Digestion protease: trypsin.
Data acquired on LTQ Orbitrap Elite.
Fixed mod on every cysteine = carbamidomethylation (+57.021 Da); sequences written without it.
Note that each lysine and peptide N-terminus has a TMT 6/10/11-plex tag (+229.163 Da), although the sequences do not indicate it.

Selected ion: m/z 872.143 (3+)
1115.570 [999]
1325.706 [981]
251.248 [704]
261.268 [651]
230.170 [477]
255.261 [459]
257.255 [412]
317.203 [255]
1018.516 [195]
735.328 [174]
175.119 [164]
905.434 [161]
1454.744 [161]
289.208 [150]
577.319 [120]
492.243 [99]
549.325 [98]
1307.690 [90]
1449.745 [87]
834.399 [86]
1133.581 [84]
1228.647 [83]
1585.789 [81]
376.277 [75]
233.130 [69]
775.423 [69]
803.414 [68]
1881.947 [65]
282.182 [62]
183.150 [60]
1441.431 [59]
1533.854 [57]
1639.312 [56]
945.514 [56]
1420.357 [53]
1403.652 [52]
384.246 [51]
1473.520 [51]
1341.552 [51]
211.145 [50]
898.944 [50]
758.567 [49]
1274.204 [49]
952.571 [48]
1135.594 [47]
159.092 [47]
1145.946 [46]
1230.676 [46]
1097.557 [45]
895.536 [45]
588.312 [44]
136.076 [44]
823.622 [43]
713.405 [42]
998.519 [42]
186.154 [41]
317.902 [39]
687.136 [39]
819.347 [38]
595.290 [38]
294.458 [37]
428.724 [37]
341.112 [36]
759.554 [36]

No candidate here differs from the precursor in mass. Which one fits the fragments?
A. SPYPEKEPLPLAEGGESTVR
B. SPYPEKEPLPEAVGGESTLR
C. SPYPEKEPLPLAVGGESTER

Which one? C, SPYPEKEPLPLAVGGESTER. b and y ions matched to peaks: 11 for A, 9 for B and 13 for C.

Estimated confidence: 0.99
What each peak is: imm Y 136.08, y(1) 175.12, internal-PL-CO 183.15, internal-PL 211.15, intact tag 230.17, internal-PLA 282.18, a(1) 289.21, b(1) 317.20, y(4) 492.24, a(3) 549.33, b(3) 577.32, internal-PEKE 713.41, y(7) 735.33, a(5) 775.42, b(5) 803.41, y(8) 834.40, y(9) 905.43, y(10) 1018.52, y(11)-H2O 1097.56, y(11) 1115.57, y(12) 1228.65, y(13)-H2O 1307.69, y(13) 1325.71, y(14) 1454.74